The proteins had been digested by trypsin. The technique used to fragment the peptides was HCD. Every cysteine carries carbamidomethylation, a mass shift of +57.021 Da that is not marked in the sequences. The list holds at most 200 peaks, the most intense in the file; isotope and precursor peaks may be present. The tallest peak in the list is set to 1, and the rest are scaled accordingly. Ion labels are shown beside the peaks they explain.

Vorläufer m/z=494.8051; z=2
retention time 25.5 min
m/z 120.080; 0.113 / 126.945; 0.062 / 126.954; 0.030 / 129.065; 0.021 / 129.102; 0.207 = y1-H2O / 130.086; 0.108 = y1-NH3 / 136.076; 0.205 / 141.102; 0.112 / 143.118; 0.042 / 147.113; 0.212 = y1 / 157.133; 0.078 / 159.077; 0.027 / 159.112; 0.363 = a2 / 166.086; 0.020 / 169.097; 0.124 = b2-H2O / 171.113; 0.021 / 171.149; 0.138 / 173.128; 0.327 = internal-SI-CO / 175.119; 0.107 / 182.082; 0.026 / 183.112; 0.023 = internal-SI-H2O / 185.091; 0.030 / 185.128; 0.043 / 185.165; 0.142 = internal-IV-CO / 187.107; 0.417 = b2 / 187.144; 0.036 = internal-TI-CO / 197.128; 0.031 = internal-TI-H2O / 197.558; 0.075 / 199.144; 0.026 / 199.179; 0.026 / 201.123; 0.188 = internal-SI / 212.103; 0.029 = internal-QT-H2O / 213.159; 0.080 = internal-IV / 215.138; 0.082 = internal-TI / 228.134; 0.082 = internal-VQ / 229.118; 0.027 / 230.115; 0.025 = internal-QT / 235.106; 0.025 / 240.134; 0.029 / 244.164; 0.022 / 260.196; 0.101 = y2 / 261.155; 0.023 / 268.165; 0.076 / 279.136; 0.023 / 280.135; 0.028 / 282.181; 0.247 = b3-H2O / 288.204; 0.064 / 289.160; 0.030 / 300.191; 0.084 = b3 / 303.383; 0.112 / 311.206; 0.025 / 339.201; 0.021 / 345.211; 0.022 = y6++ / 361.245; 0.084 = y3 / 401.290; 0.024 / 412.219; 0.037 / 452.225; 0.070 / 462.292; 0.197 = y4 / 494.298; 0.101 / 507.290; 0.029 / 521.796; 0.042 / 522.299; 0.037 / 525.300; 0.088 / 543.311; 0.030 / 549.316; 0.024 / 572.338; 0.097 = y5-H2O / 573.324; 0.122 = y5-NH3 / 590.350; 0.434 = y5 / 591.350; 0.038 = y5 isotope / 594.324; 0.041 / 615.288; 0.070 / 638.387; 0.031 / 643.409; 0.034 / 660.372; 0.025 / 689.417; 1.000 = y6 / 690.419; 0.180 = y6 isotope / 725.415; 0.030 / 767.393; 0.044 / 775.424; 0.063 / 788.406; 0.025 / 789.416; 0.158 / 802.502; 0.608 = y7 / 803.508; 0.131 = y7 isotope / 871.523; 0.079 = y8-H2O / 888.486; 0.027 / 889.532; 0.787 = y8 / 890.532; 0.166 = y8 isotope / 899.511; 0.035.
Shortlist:
#1 VSIVQTTIK | 99%
Mods: none; Share of listed intensity explained: 71%; Backbone bonds with an ion: 8 of 8; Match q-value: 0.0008; Measured neutral mass: 987.596 Da